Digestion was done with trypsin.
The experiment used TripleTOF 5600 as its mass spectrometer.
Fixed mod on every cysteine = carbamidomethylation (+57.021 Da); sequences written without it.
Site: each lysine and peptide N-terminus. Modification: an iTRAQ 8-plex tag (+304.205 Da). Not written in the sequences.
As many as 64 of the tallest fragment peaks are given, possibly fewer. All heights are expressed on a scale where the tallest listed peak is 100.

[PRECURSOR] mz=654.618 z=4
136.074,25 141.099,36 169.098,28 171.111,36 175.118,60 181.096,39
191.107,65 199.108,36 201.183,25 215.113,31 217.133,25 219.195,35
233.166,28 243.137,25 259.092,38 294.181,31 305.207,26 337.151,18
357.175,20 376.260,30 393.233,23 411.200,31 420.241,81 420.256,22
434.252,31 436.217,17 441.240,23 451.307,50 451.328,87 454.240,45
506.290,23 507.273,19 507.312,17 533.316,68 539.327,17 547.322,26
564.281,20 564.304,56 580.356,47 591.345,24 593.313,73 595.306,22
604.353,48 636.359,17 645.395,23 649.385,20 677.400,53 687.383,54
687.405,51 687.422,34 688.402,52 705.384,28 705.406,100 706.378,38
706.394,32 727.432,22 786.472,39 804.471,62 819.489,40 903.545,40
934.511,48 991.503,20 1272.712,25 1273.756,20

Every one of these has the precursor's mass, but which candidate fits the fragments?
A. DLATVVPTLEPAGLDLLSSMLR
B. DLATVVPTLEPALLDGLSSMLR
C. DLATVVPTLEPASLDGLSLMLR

Answer A: DLATVVPTLEPAGLDLLSSMLR.

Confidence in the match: very strong
Peak annotations: {"b4": 705.406, "b1": 420.241, "y5": 593.313, "b2": 533.316, "b5": 804.471, "y1": 175.118, "b4-H2O": 687.405, "b3": 604.353, "y8": 934.511, "y7": 819.489, "b6": 903.545, "b5-H2O": 786.472, "y6": 706.394, "y12": 1272.712, "AGLD internal": 357.175}